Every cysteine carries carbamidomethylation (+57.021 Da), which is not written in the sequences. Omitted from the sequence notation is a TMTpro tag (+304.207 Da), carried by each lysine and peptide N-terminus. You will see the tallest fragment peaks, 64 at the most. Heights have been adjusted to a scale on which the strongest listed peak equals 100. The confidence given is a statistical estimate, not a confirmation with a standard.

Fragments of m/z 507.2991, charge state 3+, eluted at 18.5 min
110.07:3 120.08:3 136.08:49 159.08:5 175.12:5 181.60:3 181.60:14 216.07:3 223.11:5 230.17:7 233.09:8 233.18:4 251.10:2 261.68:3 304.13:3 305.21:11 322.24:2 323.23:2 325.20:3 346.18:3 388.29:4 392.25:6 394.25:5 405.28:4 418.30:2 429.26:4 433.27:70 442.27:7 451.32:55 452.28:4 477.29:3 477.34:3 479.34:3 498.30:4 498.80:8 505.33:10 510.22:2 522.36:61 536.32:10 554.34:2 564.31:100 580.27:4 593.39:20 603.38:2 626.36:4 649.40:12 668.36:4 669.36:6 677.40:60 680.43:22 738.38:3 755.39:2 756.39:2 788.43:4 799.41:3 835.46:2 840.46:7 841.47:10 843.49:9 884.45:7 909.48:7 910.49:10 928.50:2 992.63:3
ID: QMIYSAAK 0.99
Chemical formula: C56[13C]14H116N12[15N]4O18S; Calculated monoisotopic mass: 1518.8725 Da; Error: +1.9 ppm; Explained intensity: 74%; Protein match: Protein PRRC1 (Prrc1, Q3UPH1); Location: 421-428; Protein's organism: Mus musculus; Order taken from the database: none
Annotation:
m/z 451.32: y1
m/z 522.36: y2
m/z 261.68: y2(2+)
m/z 593.39: y3
m/z 680.43: y4
m/z 843.49: y5
m/z 433.27: b1
m/z 564.31: b2
m/z 677.40: b3
m/z 840.46: b4
m/z 505.33: y2-NH3
m/z 909.48: b5-H2O
m/z 405.28: a1
m/z 536.32: a2
m/z 649.40: a3
m/z 159.08: int. SA
m/z 223.11: int. YS-CO
m/z 233.09: int. YS-H2O
m/z 251.10: int. YS
m/z 136.08: Y immonium
m/z 305.21: tag ion

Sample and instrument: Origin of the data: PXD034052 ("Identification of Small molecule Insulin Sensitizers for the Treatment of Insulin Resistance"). Organism: Mus musculus. Sample details: multiplex: pooled TMTpro-16plex channels of mixed experimental conditions. Proteins were cut into peptides with trypsin. Tandem mass spectra were obtained on Orbitrap Eclipse by means of HCD fragmentation.